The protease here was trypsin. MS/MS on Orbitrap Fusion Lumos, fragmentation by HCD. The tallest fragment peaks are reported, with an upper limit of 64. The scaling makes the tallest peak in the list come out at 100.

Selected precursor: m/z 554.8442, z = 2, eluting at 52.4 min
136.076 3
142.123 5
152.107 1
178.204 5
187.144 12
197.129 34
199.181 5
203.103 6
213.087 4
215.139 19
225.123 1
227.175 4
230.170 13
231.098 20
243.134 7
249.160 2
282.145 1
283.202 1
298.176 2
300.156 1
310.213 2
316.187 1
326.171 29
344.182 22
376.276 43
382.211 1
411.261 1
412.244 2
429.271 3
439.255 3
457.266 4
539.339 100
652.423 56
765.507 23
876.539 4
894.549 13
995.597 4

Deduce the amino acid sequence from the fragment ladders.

Since the precursor at m/z 554.8442 has charge 2+, its neutral mass is 1107.674 Da.

y ions, from the C-terminus, starting at water plus a proton (19.018):
y1 376.276: +357.258 = K(+229.16)
y2 539.339: +163.063 = Y
y3 652.423: +113.084 = L/I
y4 765.507: +113.084 = L/I
y5 894.549: +129.042 = E
y6 995.597: +101.048 = T
Subtracting the last y ion from MH+: 113.08 = L/I

Starting from a proton (1.007), the b series reads from the N-terminus:
b2 215.139: +214.132 = a gap that fits L/I + T (order open)
b3 344.182: +129.043 = E
b4 457.266: +113.084 = L/I
MH+ less water exceeds the last b ion by 633.40, corresponding to unidentified residues

With a calculated mass of 1107.674 Da, ITELLYK(tmt) is the matched peptide. Caveat: nothing in these steps tells L from I.

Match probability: 99%
Peak annotations:
376.276	y1
539.339	y2
652.423	y3
765.507	y4
894.549	y5
995.597	y6
215.139	b2
344.182	b3
457.266	b4
876.539	y5-18
197.129	b2-18
326.171	b3-18
439.255	b4-18
187.144	a2
316.187	a3
429.271	a4
199.181	internal LL-28
203.103	internal TE-28
213.087	internal TE-18
225.123	internal EL-18
227.175	internal LL
231.098	internal TE
243.134	internal EL
136.076	Imm-Y
230.170	intact tag